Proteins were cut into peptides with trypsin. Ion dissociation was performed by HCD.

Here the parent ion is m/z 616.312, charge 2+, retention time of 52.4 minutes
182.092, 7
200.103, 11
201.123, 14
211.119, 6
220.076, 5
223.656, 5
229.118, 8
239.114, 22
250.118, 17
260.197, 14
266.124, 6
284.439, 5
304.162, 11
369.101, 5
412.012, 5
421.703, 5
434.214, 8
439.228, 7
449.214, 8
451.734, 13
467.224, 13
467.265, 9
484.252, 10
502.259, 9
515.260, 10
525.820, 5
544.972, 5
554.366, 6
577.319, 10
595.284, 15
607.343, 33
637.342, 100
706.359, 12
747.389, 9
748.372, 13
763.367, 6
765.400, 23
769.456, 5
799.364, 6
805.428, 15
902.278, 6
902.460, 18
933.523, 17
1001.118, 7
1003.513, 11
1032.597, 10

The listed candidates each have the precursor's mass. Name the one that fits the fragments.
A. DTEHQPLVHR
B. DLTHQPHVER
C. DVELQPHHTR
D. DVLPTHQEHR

Option B, DLTHQPHVER. The matched b and y ions number 0 for A, 10 for B, 0 for C and 0 for D.

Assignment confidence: very high
Annotation:
a2: 201.123
int(TH-CO): 211.119
b2: 229.118
int(TH): 239.114
int(HQ): 266.124
y2: 304.162
a4: 439.228
b4-H2O: 449.214
y7++: 451.734
b4: 467.224
y8++: 502.259
b5: 595.284
y5: 637.342
y6-H2O: 747.389
y6-NH3: 748.372
y6: 765.400
y7: 902.460
y8: 1003.513